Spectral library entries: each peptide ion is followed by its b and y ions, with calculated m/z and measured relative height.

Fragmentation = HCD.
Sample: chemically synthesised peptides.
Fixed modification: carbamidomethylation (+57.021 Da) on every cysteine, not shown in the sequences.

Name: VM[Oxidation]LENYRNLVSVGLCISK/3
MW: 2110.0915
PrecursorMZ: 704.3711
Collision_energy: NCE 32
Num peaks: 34
147.11 15 y1
234.14 31 y2
247.11 56 b2
347.23 12 y3
360.20 11 b3
461.73 2 b7^2
489.24 5 b4
507.26 20 y4
518.75 21 b8^2
575.29 15 b9^2
603.28 1 b5
620.34 6 y5
624.82 5 b10^2
668.34 2 b11^2
673.38 6 y12^2
677.37 47 y6
754.92 9 y13^2
766.34 2 b6
776.43 16 y7
802.93 2 b14^2
811.94 21 y14^2
863.47 68 y8
876.46 41 y15^2
933.00 100 y16^2
962.53 15 y9
1006.52 14 y17^2
1036.49 9 b8
1149.57 9 b9
1189.66 4 y11
1248.64 2 b10
1335.67 2 b11
1491.76 2 b13
1604.85 1 b14
1622.87 1 y14

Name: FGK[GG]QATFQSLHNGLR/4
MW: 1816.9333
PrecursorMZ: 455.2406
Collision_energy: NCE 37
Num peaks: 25
175.12 45 y1
205.10 16 b2
224.12 2 b3^2
288.20 5 y2
298.67 39 y5^2
323.67 3 b5^2
345.22 29 y3
355.21 9 y6^2
398.72 15 y7^2
447.24 17 b3
459.27 82 y4
462.75 10 y8^2
536.29 19 y9^2
555.27 3 b9^2
575.29 5 b4
586.81 6 y10^2
596.33 100 y5
622.33 8 y11^2
646.33 4 b5
709.41 36 y6
747.38 4 b6
796.44 90 y7
807.43 4 y13^2
924.50 33 y8
1071.57 7 y9

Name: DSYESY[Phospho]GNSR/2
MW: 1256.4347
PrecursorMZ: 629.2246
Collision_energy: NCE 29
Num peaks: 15
175.12 3 y1
203.07 7 b2
262.15 4 y2
366.13 7 b3
376.19 2 y3
382.14 4 y6^2
433.22 20 y4
446.66 4 y7^2
495.17 5 b4
528.20 24 y8^2
571.71 1 y9^2
676.25 21 y5
763.28 100 y6
892.32 33 y7
1055.38 14 y8

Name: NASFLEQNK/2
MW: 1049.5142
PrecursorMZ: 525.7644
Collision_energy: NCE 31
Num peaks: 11
147.11 11 y1
186.09 53 b2
261.16 20 y2
273.12 9 b3
389.21 15 y3
389.71 3 y6^2
518.26 38 y4
631.34 49 y5
778.41 46 y6
865.44 100 y7
936.48 8 y8

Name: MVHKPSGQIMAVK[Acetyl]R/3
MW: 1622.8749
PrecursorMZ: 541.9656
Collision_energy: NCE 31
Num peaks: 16
175.12 15 y1
231.12 7 b2
323.69 6 y5^2
368.18 15 b3
433.22 6 b8^2
444.29 22 y3
489.76 16 b9^2
515.33 75 y4
564.81 5 y10^2
628.86 25 y11^2
646.37 100 y5
697.39 17 y12^2
725.39 16 b13^2
759.45 28 y6
865.43 24 b8
1128.62 39 y10

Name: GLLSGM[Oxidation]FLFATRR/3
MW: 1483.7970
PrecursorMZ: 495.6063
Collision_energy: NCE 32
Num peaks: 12
171.11 23 b2
175.12 14 y1
284.20 6 b3
371.23 2 b4
382.23 2 y6^2
455.77 6 y7^2
503.30 3 y4
529.28 3 y8^2
557.79 26 y9^2
601.31 100 y10^2
650.37 6 y5
657.85 71 y11^2

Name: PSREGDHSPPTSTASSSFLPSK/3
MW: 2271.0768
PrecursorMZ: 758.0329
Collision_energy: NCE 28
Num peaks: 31
147.11 7 y1
185.09 4 b2
234.14 3 y2
331.20 37 y3
390.18 6 b7^2
433.69 14 b8^2
444.28 3 y4
482.22 9 b9^2
581.27 4 b11^2
642.28 14 b6
655.34 5 y13^2
675.31 3 b13^2
703.86 100 y14^2
710.83 3 b14^2
747.38 6 y15^2
754.34 3 b15^2
765.41 3 y7
779.34 12 b7
815.91 3 y16^2
841.37 3 b17^2
852.45 9 y8
866.38 42 b8
914.91 9 b18^2
923.48 7 y9
963.43 4 b9
971.45 16 b19^2
1024.53 5 y10
1111.56 8 y11
1212.61 5 y12
1309.66 14 y13
1406.72 3 y14

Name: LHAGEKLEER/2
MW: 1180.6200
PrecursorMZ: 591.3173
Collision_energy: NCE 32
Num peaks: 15
175.12 16 y1
251.15 71 b2
304.16 7 y2
322.19 23 b3
433.20 4 y3
466.25 16 y8^2
508.25 4 b5
534.78 82 y9^2
546.29 7 y4
674.38 7 y5
803.43 3 y6
860.45 43 y7
878.47 2 b8
931.48 100 y8
1007.52 4 b9